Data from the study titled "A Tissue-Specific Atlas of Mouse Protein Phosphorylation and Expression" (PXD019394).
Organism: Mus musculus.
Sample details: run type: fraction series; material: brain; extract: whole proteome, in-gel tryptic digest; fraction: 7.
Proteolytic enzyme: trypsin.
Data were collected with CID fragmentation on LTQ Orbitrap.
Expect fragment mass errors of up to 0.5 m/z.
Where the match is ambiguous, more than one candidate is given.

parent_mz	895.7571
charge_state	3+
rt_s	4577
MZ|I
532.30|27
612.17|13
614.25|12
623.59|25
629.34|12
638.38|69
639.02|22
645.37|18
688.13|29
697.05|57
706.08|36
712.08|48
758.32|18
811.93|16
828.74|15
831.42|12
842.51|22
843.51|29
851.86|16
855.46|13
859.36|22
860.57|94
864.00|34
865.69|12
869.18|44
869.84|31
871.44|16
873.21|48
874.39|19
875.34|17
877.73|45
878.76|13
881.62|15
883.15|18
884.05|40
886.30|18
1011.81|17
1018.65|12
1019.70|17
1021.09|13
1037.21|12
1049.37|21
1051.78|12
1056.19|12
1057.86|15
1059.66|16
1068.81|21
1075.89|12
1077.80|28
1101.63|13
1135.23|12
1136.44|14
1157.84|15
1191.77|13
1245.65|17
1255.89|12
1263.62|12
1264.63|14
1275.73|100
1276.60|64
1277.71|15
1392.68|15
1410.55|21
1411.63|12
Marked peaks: 532.30 is y4; 645.37 is y5; 758.32 is y6; 1275.73 is y11; 638.38 is y11++; 712.08 is y12++; 1037.21 is y18++; 1157.84 is y20++; 871.44 is b7; 1018.65 is b8; 1263.62 is b11; 1410.55 is b12; 706.08 is b12++; 855.46 is b15++; 1021.09 is b18++; 1077.80 is b19++; 1135.23 is b20++; 1191.77 is b21++; 697.05 is b12-H2O++; 1276.60 is y11 M+1; 1411.63 is b12 M+1
Peptide matches:
  AYHLQEEFGSTFPSDSMLLDLER	0.99
Mods: none
Monoisotopic mass: 2684.2428 Da
Precursor mass error: +2.5 ppm
Explained intensity: 40%
Bonds covered: 12 of 22
From protein: Mitoguardin 2 (Miga2, Q8BK03)
Location: 244-266
Observed mass: 2684.249 Da
Residues the ladder does not order: A1-H3, L4-Q5, G9-T11, P13-D15, S16-M17, E22-R23